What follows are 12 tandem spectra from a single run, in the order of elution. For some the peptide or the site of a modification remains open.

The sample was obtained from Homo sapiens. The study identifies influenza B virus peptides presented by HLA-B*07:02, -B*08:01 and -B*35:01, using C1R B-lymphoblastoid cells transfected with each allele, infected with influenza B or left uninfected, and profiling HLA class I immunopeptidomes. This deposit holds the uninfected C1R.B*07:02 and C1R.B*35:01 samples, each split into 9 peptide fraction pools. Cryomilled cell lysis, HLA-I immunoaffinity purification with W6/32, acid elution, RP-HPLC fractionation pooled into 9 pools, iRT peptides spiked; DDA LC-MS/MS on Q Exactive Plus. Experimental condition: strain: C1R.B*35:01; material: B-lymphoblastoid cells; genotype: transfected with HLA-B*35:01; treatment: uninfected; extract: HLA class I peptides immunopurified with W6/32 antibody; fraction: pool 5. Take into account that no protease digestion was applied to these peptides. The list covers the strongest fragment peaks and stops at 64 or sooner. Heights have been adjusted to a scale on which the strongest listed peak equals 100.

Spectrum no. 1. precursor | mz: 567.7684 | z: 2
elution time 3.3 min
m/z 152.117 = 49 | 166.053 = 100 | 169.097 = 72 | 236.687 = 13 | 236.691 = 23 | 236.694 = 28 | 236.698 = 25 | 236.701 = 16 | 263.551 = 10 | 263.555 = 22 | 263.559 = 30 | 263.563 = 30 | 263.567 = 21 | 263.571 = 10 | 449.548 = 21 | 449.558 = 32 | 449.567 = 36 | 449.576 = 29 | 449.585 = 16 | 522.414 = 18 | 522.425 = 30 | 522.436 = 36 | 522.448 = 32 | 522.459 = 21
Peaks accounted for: nothing assigned
What it could be: no reliable match

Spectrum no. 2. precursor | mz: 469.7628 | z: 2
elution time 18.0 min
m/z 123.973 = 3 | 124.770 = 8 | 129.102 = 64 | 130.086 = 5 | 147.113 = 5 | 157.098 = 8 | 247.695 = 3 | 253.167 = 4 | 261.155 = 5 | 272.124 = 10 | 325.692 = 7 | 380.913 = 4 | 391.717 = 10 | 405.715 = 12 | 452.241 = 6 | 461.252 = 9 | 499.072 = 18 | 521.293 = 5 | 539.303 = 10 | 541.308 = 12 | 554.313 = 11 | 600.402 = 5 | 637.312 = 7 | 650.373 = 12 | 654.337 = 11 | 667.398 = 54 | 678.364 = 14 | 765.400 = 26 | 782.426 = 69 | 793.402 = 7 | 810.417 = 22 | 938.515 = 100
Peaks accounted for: y1 +K at 147.113 | y2 +N at 261.155 | y4 +RH at 554.313 | y5 +I at 667.398 | y6 +D at 782.426 | y6^2+ at 391.717 | b2 +GV at 157.098 | b3 +D at 272.124 | b5 +IR at 541.308 | b6 +H at 678.364 | y1-NH3 at 130.086 | y5-NH3 at 650.373 | y5-NH3^2+ at 325.692 | y6-NH3 at 765.400 | a2 at 129.102 | p-NH3^2+ at 461.252 | p at 938.515 | int(IRHN) at 521.293
What it could be:
  GVDIRHNK [0.98]

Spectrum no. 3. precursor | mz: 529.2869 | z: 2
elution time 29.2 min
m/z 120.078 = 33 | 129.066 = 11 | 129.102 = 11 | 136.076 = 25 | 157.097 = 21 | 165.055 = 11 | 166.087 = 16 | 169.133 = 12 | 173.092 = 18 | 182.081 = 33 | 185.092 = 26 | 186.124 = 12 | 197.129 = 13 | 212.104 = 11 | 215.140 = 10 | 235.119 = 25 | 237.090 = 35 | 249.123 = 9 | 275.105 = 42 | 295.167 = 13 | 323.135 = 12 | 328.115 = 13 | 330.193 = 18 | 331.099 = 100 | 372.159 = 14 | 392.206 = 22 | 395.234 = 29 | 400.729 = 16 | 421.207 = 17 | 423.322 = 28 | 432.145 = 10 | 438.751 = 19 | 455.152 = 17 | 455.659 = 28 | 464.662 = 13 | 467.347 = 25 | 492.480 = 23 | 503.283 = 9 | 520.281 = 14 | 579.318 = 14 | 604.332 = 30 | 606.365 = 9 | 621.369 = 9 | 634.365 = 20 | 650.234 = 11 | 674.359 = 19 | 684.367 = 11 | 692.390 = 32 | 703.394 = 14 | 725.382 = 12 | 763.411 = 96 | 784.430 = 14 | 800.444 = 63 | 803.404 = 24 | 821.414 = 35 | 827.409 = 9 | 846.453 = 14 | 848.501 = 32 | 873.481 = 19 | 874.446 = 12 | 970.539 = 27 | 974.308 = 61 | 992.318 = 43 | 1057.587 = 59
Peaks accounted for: y1 +Y at 182.081 | y2 +L at 295.167 | y5 +LHE at 674.359 | y7 +AK at 873.481 | y8 +P at 970.539 | b2 +SP at 185.092 | b6 at 634.365 | b7 +E at 763.411 | b8^2+ +L at 438.751 | y6-H2O at 784.430 | a2 at 157.097 | p-H2O^2+ at 520.281 | Imm-Y at 136.076
What it could be:
  SPAKLHELY [0.90]

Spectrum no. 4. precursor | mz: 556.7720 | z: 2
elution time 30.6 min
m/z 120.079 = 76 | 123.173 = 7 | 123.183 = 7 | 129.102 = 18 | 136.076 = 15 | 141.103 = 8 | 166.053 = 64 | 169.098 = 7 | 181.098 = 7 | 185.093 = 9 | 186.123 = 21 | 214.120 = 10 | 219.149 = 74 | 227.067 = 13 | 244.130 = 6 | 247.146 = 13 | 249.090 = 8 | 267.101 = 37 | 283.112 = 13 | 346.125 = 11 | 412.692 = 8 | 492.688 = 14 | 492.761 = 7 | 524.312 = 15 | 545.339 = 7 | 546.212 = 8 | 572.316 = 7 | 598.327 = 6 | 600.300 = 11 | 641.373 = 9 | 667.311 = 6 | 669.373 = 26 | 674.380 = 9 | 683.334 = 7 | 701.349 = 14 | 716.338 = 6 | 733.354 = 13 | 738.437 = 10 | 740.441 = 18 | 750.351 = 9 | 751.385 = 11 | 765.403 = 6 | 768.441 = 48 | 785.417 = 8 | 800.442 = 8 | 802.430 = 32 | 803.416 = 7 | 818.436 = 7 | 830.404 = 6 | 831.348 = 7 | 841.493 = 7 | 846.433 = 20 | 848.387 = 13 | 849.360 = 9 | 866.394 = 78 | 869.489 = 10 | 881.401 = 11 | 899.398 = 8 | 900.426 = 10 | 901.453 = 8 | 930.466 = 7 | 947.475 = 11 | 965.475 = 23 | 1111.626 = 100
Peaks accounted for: y1 +M[Oxidation] at 166.053 | y2 +T at 267.101 | y7 at 866.394 | y8 +V at 965.475 | b2 +FV at 247.146 | b6 at 733.354 | b7 +L at 846.433 | b8 +T at 947.475 | y2-H2O at 249.090 | y7-H2O at 848.387 | y7-NH3 at 849.360 | b6-NH3 at 716.338 | b8-NH3 at 930.466 | a2 at 219.149 | a7 at 818.436 | int(DK) at 244.130 | Imm-F at 120.079
What it could be:
  FVDKENLTM[Oxidation] [0.90]

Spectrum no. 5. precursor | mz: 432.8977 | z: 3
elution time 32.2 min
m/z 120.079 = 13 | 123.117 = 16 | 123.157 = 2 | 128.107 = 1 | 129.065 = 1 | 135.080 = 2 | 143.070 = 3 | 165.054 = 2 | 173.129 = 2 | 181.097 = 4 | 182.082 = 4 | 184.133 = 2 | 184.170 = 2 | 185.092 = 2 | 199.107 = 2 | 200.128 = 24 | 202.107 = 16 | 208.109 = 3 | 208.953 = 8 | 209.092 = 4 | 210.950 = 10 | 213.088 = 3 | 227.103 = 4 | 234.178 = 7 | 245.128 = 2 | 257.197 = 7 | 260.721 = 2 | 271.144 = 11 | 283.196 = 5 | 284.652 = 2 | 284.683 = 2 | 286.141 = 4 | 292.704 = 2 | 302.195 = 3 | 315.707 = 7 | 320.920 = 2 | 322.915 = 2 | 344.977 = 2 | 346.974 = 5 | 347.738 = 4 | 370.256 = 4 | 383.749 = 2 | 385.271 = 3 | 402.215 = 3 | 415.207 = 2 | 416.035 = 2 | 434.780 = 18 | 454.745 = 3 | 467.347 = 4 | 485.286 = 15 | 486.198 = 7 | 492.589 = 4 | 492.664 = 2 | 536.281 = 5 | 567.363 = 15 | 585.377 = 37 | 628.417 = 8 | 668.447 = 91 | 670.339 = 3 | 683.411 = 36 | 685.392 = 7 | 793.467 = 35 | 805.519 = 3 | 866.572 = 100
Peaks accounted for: y1 +Y at 182.082 | y6 at 793.467 | y7^2+ +D at 454.745 | y8^2+ +Y at 536.281 | b2-H2O at 208.109 | b2-NH3 at 209.092 | b4-H2O at 486.198
What it could be:
  QPYDSRRVLY [0.90]

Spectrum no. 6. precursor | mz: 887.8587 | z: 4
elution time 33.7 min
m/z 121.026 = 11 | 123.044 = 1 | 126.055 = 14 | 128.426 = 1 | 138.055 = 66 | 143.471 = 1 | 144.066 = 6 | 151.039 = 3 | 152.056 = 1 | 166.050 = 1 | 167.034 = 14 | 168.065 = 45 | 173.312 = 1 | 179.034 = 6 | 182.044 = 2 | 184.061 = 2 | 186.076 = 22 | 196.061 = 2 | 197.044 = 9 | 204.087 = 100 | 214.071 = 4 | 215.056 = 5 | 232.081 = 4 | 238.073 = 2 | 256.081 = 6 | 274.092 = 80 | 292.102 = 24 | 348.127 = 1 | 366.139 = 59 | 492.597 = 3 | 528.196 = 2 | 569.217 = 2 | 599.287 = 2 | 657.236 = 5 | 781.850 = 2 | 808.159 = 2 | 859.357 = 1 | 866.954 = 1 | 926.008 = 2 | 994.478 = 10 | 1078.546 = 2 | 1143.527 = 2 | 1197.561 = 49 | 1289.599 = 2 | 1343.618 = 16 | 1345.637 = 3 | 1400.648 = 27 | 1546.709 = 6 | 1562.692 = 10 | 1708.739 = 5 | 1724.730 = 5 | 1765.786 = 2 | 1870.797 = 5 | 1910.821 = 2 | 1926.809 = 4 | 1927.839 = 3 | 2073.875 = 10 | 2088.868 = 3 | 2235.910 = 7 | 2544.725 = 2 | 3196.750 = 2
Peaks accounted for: nothing assigned
What it could be: not identified

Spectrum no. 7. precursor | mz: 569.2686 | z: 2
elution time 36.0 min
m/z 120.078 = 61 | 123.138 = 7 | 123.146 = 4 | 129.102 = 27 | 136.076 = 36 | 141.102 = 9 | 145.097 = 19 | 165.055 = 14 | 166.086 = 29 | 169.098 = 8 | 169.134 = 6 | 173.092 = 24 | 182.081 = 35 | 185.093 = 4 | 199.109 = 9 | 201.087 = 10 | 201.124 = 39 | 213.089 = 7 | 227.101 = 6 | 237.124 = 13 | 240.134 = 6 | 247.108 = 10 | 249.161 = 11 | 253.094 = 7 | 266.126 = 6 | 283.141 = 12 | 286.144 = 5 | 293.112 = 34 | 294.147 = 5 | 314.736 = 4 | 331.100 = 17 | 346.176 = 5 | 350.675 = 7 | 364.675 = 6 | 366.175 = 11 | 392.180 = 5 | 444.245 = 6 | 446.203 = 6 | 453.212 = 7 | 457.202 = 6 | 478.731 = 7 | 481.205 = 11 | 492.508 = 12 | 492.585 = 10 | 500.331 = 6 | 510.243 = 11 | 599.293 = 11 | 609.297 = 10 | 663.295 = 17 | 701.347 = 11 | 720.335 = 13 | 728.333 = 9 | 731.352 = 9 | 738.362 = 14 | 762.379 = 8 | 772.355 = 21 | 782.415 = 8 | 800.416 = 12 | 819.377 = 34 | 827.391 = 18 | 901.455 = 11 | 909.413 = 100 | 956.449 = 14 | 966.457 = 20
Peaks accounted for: y1 +Y at 182.081 | y6 at 772.355 | y7 +H at 909.413 | b3 +DIH at 366.175 | b4 +D at 481.205 | b5 +K at 609.297 | b7 +FA at 827.391 | b8 +E at 956.449 | b8^2+ at 478.731 | y2-H2O at 293.112 | y7-H2O^2+ at 446.203 | b6-H2O at 738.362 | a2 at 201.124 | a4 at 453.212 | int(AE-CO) at 173.092 | int(AE) at 201.087 | int(HD) at 253.094 | Imm-F at 120.078 | Imm-Y at 136.076
What it could be:
  DIHDKFAEY [0.95]

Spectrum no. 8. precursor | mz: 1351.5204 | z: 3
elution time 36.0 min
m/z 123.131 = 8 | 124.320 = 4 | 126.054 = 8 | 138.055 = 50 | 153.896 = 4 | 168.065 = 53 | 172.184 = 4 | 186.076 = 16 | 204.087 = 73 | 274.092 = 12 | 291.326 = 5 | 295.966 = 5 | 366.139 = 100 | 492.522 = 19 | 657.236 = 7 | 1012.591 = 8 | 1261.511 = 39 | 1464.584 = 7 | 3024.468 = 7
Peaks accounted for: nothing assigned
What it could be: unassigned

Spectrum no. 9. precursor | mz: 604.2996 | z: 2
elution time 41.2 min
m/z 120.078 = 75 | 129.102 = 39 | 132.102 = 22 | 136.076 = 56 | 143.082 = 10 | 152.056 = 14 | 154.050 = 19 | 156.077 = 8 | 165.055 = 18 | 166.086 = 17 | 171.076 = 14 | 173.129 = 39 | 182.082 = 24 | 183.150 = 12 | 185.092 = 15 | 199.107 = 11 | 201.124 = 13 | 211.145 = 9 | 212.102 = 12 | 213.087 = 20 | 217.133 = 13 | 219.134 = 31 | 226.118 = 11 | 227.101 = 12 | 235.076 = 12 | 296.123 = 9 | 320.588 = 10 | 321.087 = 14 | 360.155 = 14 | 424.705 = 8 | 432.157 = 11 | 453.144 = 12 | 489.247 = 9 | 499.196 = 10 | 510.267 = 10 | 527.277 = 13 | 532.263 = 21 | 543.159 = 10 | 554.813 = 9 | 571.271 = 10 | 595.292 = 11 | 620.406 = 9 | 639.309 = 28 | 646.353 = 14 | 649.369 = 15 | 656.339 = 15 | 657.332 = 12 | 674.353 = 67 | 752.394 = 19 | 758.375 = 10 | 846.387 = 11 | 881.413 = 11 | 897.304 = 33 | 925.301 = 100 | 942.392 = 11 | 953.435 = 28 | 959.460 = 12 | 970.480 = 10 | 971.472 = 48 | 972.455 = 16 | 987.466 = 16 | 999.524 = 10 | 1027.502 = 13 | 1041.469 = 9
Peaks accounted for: nothing assigned
What it could be: no peptide assigned

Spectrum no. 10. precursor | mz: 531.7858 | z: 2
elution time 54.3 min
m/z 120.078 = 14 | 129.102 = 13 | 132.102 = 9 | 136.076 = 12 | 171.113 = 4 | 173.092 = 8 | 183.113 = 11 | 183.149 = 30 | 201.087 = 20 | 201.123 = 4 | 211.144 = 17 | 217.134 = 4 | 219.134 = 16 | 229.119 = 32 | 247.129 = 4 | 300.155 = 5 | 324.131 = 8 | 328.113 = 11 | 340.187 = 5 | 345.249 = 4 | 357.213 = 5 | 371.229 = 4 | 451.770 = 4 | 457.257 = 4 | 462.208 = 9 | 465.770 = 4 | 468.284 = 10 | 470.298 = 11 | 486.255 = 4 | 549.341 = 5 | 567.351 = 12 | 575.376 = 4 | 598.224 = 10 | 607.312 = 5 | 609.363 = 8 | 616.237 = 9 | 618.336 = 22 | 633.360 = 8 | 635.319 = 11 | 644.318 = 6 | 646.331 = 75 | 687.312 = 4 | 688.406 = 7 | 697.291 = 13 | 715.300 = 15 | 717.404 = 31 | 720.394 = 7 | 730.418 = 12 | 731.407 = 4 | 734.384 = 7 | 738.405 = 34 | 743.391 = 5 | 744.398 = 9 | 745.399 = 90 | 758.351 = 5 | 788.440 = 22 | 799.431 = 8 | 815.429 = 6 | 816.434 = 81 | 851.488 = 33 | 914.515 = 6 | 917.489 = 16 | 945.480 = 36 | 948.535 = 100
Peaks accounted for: nothing assigned
What it could be: not identified

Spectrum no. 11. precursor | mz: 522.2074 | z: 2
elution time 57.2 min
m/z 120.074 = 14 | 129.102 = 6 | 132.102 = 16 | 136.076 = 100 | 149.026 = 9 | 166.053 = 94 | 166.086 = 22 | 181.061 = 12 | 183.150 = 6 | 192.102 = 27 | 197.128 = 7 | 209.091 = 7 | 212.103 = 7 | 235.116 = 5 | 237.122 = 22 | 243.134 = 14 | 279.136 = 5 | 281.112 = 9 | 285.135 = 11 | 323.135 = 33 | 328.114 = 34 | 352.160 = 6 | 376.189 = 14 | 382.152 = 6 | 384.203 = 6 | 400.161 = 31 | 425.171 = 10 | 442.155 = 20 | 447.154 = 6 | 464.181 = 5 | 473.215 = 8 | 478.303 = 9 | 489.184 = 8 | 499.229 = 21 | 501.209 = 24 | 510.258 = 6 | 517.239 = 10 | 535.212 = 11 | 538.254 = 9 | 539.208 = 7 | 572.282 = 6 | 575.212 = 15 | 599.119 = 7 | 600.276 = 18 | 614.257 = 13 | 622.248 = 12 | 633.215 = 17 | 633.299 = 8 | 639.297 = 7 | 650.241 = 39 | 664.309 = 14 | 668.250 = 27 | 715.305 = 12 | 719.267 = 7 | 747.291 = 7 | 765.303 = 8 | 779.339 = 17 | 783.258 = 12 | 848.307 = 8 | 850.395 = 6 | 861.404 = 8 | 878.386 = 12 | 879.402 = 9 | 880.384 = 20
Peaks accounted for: y1 +M[Oxidation] at 166.053 | b4 at 464.181 | b5 +A at 535.212 | b6 +D at 650.241 | b4-NH3 at 447.154 | b6-NH3 at 633.215 | a6 at 622.248 | Imm-Y at 136.076
What it could be:
  ENYGADIDM[Oxidation] [0.55]
Apparently also in the isolation window: EPNPDDPLM[Oxidation] (2+, m/z 522.23): y2 at 279.136 | y3 at 376.189 | b6 at 668.250 | b7 at 765.303 | b8 at 878.386

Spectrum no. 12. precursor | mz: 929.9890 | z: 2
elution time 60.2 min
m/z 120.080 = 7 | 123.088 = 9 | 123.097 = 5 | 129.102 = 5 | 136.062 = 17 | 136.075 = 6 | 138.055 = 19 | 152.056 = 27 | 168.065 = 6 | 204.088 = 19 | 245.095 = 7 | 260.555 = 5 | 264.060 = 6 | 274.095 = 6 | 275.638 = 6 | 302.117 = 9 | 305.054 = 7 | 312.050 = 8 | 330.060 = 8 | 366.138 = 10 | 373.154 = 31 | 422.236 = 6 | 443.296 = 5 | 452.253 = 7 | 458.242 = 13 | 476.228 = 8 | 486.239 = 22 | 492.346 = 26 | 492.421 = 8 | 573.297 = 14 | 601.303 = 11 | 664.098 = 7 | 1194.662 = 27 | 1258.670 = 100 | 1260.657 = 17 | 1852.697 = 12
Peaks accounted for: nothing assigned
What it could be: no peptide assigned